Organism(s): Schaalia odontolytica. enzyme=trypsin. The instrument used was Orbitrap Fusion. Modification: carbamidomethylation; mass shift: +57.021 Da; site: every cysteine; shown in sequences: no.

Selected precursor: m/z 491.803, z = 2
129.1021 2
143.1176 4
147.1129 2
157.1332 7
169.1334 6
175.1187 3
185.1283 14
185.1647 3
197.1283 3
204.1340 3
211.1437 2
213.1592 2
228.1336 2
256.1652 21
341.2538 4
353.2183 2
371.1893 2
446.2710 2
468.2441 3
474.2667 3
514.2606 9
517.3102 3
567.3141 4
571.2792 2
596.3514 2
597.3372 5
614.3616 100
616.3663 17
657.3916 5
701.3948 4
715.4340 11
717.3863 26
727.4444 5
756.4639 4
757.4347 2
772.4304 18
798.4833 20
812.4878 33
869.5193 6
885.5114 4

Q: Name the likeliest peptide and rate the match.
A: {"LAAIPAAISR": 0.90}

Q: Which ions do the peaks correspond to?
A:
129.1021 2 unknown
143.1176 4 unknown
147.1129 2 unknown
157.1332 7 a_2
169.1334 6 unknown
175.1187 3 y_1
185.1283 14 b_2
185.1647 3 unknown
197.1283 3 unknown
204.1340 3 unknown
211.1437 2 int(IP)
213.1592 2 unknown
228.1336 2 unknown
256.1652 21 b_3
341.2538 4 unknown
353.2183 2 int(AAIP)
371.1893 2 unknown
446.2710 2 y_4
468.2441 3 unknown
474.2667 3 unknown
514.2606 9 unknown
517.3102 3 y_5
567.3141 4 unknown
571.2792 2 unknown
596.3514 2 y_6-H2O
597.3372 5 y_6-NH3
614.3616 100 y_6
616.3663 17 unknown
657.3916 5 unknown
701.3948 4 unknown
715.4340 11 unknown
717.3863 26 unknown
727.4444 5 y_7
756.4639 4 unknown
757.4347 2 unknown
772.4304 18 unknown
798.4833 20 y_8
812.4878 33 unknown
869.5193 6 y_9
885.5114 4 unknown